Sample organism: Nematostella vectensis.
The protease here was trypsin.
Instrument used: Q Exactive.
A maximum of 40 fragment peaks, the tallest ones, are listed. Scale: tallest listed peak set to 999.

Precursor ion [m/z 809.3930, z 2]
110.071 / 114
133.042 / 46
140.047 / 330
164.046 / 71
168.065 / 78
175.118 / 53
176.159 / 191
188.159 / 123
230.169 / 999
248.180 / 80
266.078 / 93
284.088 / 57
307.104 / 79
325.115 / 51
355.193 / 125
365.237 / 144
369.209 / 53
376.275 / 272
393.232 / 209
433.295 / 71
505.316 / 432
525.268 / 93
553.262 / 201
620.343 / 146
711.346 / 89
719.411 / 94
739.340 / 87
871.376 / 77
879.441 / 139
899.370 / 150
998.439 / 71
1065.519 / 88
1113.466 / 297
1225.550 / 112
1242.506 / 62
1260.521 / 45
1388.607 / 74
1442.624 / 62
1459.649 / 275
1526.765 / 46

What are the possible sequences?
#1 (tmt)-YC(cam)WC(cam)VDEK(tmt) (prob. 0.99)

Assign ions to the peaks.
133.042 immonium C(cam), 230.169 cleaved tag, 365.237 a1, 376.275 y1, 393.232 b1, 505.316 y2, 525.268 a2, 553.262 b2, 620.343 y3, 711.346 a3, 719.411 y4, 739.340 b3, 871.376 a4, 879.441 y5, 899.370 b4, 998.439 b5, 1065.519 y6, 1113.466 b6, 1225.550 y7, 1242.506 b7

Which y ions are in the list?
y1, y2, y3, y4, y5, y6 and y7.